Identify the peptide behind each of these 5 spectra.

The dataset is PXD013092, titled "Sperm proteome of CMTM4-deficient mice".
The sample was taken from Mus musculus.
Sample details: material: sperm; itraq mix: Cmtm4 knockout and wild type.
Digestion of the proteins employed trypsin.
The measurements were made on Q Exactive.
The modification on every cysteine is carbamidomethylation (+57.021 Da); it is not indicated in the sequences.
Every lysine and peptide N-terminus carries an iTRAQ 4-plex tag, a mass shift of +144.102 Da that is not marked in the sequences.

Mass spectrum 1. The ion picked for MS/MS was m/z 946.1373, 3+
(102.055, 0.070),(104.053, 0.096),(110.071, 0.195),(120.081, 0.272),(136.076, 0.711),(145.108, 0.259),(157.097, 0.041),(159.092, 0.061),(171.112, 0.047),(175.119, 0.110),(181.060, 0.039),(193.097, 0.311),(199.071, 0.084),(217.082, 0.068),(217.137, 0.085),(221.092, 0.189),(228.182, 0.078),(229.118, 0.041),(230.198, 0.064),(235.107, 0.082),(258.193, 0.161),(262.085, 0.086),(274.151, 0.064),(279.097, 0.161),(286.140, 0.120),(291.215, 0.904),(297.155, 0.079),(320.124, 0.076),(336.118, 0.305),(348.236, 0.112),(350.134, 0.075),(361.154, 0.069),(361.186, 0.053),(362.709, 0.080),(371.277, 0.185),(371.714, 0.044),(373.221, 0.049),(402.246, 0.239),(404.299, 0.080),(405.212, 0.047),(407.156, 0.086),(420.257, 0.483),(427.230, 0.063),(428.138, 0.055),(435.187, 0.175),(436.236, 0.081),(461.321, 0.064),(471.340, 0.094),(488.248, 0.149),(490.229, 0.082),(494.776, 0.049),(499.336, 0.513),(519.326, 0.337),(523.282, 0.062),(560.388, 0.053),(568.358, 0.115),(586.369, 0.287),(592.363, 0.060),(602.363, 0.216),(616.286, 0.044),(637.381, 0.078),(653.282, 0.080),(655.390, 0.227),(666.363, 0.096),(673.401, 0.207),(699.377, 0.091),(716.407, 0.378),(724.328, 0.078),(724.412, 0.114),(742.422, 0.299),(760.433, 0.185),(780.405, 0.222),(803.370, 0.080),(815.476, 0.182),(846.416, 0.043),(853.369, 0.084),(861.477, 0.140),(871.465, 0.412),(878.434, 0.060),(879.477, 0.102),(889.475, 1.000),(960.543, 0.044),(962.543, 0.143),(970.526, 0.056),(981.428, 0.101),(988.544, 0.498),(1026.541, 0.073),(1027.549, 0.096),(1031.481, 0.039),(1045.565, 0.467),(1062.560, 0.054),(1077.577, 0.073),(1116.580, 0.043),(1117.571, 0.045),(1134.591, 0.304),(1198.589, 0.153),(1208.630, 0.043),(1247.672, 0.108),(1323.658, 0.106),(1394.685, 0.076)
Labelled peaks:
102.055: imm. E
104.053: imm. M
120.081: imm. F
136.076: imm. Y
145.108: intact tag
157.097: int(VG)
171.112: int(LG)
193.097: int(GY-CO)
199.071: int(SE-H2O)
217.082: int(SE)
221.092: int(GY)
229.118: int(EV)
230.198: a1
258.193: b1
262.085: int(NM[+15.9949])
279.097: int(YD)
286.140: int(EVG)
291.215: y1
320.124: int(GDF)
336.118: int(GYD)
350.134: int(YDA)
361.154: int(VNM[+15.9949])
361.186: int(FVN)
371.277: b2
402.246: y2-H2O
407.156: int(GYDA)
420.257: y2
435.187: int(VGYD)
471.340: a3
499.336: b3
519.326: y3
568.358: b4-H2O
586.369: b4
602.363: y4-CH4SO
655.390: b5-H2O
666.363: y4
673.401: b5
716.407: y5-CH4SO
742.422: b6-H2O
760.433: b6
780.405: y5
815.476: y6-CH4SO
861.477: a7
871.465: b7-H2O
879.477: y6
889.475: b7
960.543: a8
962.543: y7-CH4SO
970.526: b8-H2O
988.544: b8
1026.541: y7
1027.549: b9-H2O
1045.565: b9
1077.577: y8-CH4SO
1134.591: y9-CH4SO
1198.589: y9
1208.630: b10
1247.672: y10-CH4SO
1323.658: b11
1394.685: b12
Top candidate: ILQSSSEVGYDAMLGDFVNM[+15.9949]VEK 99%
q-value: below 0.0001

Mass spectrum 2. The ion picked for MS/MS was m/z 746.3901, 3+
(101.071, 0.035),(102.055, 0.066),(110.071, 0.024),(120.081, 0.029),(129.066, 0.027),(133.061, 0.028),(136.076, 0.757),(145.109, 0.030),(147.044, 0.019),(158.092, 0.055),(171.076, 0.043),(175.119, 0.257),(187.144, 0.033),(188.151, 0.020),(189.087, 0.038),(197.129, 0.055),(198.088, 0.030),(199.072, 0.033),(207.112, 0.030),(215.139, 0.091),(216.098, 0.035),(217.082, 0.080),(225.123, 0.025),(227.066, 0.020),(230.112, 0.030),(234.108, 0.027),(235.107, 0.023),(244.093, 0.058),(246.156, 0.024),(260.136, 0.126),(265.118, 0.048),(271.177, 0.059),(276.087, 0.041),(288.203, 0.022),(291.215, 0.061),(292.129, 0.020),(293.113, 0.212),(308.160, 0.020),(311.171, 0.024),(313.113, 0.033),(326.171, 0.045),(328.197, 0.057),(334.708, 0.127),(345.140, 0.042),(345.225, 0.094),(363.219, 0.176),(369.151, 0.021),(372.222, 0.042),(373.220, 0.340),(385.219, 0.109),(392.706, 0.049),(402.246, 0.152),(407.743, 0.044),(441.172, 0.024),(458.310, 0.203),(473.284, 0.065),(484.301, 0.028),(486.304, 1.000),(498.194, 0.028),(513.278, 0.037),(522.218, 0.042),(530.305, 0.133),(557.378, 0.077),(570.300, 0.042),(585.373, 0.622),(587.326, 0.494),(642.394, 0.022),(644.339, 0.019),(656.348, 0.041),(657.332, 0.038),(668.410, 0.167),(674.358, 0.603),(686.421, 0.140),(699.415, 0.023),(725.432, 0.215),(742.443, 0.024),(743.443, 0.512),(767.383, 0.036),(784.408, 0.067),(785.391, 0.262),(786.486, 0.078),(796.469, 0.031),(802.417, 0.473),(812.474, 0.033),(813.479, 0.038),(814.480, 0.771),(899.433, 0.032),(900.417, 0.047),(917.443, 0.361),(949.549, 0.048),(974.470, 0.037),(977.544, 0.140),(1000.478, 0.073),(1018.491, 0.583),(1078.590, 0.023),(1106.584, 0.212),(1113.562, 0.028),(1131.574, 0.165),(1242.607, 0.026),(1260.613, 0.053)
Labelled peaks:
101.071: imm. Q
102.055: imm. E
129.066: int(GA)
136.076: imm. Y
145.109: intact tag
158.092: y1-NH3
175.119: y1
187.144: int(IT-CO)
189.087: int(TD-CO)
197.129: int(IT-H2O)
198.088: int(QS-H2O)
199.072: int(TD-H2O)
207.112: int(AY-CO)
215.139: int(IT)
216.098: int(QS)
217.082: int(TD)
230.112: int(TGA)
235.107: int(AY)
244.093: int(DQ)
260.136: b1
265.118: int(YE-CO)
271.177: y2-NH3
288.203: y2
292.129: int(GAY)
293.113: int(YE)
328.197: y3-NH3
345.140: int(TDQ)
345.225: y3
373.220: b2
385.219: y4-NH3
392.706: y9-H2O^2
402.246: y4
458.310: a3
473.284: y5
486.304: b3
513.278: y6-NH3
530.305: y6
557.378: a4
570.300: y7-NH3
585.373: b4
587.326: y7
656.348: y8-H2O
657.332: y8-NH3
668.410: b5-H2O
674.358: y8
686.421: b5
725.432: b6-H2O
743.443: b6
784.408: y9-H2O
785.391: y9-NH3
786.486: a7
796.469: b7-H2O
802.417: y9
814.480: b7
899.433: y10-H2O
900.417: y10-NH3
917.443: y10
949.549: a8
977.544: b8
1000.478: y11-H2O
1018.491: y11
1078.590: a9
1106.584: b9
1113.562: y12-H2O
1131.574: y12
1242.607: y13-H2O
1260.613: y13
Top candidate: DLLVTGAYEITDQSGGAGGLR 99%
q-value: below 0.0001

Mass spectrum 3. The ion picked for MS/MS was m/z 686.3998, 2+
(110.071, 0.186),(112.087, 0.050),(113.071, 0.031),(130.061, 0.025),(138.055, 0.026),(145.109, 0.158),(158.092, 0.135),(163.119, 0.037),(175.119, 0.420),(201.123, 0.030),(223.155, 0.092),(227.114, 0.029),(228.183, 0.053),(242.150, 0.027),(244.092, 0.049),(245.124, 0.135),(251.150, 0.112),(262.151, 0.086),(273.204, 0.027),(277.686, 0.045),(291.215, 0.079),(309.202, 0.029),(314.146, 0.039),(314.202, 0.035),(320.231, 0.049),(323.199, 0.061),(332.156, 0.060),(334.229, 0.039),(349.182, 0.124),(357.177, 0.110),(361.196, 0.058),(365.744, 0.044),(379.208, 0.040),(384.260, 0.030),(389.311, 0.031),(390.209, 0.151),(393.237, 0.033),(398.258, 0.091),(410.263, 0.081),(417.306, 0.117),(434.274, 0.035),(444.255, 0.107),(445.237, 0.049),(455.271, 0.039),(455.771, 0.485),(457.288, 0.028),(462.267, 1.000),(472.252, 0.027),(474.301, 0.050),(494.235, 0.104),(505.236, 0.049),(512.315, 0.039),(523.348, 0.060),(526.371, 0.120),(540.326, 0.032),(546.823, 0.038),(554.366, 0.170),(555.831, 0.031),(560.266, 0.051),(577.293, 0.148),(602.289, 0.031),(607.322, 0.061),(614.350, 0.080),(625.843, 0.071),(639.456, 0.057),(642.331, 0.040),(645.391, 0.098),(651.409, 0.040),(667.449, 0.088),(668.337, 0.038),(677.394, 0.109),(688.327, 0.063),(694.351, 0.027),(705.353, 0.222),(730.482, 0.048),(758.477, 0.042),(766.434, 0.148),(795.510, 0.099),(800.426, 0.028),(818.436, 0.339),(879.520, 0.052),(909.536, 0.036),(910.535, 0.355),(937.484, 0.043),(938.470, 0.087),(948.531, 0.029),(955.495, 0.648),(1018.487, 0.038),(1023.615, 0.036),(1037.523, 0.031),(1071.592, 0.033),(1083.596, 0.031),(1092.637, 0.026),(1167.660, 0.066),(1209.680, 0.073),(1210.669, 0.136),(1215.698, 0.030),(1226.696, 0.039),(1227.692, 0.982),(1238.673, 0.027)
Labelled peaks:
110.071: imm. H
112.087: imm. R-NH3
145.109: intact tag
158.092: y1-NH3
175.119: y1
201.123: int(LS)
223.155: int(HL-CO)
242.150: int(LQ)
244.092: int(QD)
245.124: y2-NH3
251.150: int(HL)
262.151: y2
332.156: y3-NH3
349.182: y3
357.177: int(LQD)
379.208: int(HLQ)
389.311: a1
398.258: b4^2
417.306: b1
444.255: y4-H2O
445.237: y4-NH3
455.771: b5^2
462.267: y4
494.235: int(HLQD)
512.315: b6^2
526.371: a2
546.823: b7-H2O^2
554.366: b2
555.831: b7^2
560.266: y5-NH3
577.293: y5
639.456: a3
667.449: b3
677.394: precursor-H2O^2
688.327: y6-NH3
705.353: y6
795.510: b4
800.426: y7-H2O
818.436: y7
910.535: b5
937.484: y8-H2O
938.470: y8-NH3
955.495: y8
1023.615: b6
1092.637: b7-H2O
Top candidate: KHLQDLSSR 99%
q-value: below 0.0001

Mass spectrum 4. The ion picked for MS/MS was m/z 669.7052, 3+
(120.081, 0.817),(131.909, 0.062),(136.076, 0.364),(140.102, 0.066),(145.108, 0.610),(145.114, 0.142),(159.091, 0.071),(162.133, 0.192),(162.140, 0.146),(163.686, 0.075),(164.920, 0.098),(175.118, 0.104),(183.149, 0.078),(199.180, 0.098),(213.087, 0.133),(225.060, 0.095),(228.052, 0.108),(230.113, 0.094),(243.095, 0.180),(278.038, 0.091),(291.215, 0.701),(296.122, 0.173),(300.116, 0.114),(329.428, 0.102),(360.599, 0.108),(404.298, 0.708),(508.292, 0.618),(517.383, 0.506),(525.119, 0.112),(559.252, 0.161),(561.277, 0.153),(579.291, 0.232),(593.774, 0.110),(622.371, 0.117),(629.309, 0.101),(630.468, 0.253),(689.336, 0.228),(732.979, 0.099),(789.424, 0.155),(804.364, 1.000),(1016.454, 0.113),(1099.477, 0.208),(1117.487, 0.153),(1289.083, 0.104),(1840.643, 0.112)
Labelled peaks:
120.081: imm. F
145.108: intact tag
159.091: imm. W
213.087: int(DP)
291.215: y1
404.298: y2
517.383: y3
561.277: b3
630.468: y4
689.336: b4
804.364: b5
1016.454: b7
1099.477: b8-H2O
1117.487: b8
Top candidate: TWEQDPDTFLIIIK 99%
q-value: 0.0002

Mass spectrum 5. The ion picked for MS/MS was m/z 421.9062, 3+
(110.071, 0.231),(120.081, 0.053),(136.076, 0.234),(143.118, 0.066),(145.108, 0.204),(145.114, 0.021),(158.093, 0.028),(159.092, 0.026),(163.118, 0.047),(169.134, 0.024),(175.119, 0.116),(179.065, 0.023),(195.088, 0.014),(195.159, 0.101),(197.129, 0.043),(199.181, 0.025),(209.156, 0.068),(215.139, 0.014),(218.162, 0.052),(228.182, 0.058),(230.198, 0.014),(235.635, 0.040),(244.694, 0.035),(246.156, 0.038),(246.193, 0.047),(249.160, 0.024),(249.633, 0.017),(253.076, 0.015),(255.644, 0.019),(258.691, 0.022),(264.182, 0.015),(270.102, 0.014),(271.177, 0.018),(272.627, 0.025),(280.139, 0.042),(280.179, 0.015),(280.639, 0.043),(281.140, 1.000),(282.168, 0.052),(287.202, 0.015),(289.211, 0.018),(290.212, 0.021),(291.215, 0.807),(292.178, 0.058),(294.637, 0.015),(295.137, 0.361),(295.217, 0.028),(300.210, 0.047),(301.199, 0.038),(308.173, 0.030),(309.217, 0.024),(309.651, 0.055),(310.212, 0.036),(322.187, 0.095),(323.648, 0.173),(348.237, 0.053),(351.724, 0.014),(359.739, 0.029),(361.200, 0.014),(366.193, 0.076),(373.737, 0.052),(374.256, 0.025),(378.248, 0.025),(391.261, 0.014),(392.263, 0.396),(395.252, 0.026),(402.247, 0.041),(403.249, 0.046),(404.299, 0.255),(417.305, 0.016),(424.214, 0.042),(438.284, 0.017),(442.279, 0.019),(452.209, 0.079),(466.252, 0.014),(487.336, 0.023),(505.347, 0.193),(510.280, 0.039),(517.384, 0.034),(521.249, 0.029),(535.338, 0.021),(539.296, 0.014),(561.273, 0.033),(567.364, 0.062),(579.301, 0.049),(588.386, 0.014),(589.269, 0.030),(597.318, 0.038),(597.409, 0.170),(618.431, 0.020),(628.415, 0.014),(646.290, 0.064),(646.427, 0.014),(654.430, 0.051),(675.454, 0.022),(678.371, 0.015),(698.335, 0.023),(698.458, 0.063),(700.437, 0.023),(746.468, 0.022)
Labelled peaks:
110.071: imm. H
120.081: imm. F
145.108: intact tag
264.182: a1
291.215: y1
292.178: b1
295.137: b3^2
308.173: int(HGI)
323.648: b4^2
374.256: y2-H2O
392.263: y2
424.214: a2
452.209: b2
487.336: y3-H2O
505.347: y3
561.273: a3
589.269: b3
618.431: y4
646.290: b4
675.454: y5
Top candidate: FCHGILTK 90%
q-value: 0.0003